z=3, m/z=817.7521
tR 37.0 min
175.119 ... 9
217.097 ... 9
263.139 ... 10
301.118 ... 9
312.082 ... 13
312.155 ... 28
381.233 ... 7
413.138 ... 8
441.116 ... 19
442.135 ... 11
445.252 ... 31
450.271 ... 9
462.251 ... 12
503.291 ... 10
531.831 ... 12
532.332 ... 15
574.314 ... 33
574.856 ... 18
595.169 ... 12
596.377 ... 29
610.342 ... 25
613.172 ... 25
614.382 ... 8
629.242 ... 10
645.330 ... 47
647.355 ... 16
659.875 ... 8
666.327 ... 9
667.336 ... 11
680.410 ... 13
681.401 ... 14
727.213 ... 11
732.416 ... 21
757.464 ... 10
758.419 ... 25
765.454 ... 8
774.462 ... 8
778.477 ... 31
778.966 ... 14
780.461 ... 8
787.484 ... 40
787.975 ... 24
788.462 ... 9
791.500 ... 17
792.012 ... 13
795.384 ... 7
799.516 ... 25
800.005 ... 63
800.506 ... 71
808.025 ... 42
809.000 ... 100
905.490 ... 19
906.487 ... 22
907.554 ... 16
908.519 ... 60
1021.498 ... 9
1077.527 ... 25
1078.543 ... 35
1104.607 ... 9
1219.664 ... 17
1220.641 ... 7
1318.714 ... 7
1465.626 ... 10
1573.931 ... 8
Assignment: VQGPKGLVEPVDVVDNADGTQTVN
Chance of being right: 60%
Could also be: anything else (40%)
Labelled peaks: b8-H2O++ 381.233 | b10++ 503.291 | b12++ 610.342 | b13++ 659.875 | b7 680.410 | b15-NH3++ 758.419 | b9 908.519 | b12 1219.664

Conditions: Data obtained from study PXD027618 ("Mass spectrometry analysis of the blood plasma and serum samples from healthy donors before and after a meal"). The analysed material came from Homo sapiens. Conditions of this sample: material: blood serum; clinical group: healthy; extract: endogenous peptides (below 10 kDa ultrafiltrate, C18 desalted). Was there a digestion step? No, the peptides were measured without protease treatment. Instrument used: Q Exactive HF.